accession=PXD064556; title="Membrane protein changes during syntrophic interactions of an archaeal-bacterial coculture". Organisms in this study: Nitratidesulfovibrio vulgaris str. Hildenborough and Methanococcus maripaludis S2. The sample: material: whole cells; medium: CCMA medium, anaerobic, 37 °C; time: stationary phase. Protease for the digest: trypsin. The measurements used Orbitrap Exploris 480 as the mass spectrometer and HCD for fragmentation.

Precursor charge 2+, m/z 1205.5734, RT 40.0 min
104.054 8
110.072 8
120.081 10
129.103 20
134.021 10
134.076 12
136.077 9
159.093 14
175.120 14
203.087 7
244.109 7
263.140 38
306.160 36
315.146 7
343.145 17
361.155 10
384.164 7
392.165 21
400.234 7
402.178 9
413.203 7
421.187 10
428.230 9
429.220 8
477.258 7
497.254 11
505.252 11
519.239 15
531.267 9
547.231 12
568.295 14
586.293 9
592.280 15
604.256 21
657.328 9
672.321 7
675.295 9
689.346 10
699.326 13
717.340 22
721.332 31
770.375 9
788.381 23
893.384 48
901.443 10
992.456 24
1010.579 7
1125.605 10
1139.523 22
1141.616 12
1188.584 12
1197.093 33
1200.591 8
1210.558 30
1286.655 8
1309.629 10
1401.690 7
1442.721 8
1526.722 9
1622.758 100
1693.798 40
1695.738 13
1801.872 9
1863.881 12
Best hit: MASAWGIAPSEVAFVGDSNVDMR
Confidence: 0.99
Runners-up: n/a
Modified residues: none; Chemical formula: C104H160N28O34S2; Calculated monoisotopic mass: 2409.1093 Da; Share of listed intensity explained: 62%; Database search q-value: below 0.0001; From protein: phosphoglycolate phosphatase (DVU_0130, Q72FT3); Order not fixed by the main ion series: M1-A2, S3-A4, P9-E11, G16-D17, S18-V20
Ion assignments: 175.12: y1, 306.16: y2, 421.19: y3, 721.33: y6, 893.38: y8, 992.46: y9, 1139.52: y10, 1210.56: y11, 1309.63: y12, 1622.76: y15, 1693.80: y16, 1863.88: y18, 203.09: b2, 361.16: b4, 547.23: b5, 604.26: b6, 717.34: b7, 788.38: b8, 1200.59: b12, 343.15: b4-H2O, 699.33: b7-H2O, 770.38: b8-H2O, 519.24: a5, 689.35: a7, 244.11: int WG, 315.15: int AWG, 402.18: int SAWG, 413.20: int PSEV, 428.23: int AWGI, 104.05: M immonium, 120.08: F immonium, 159.09: W immonium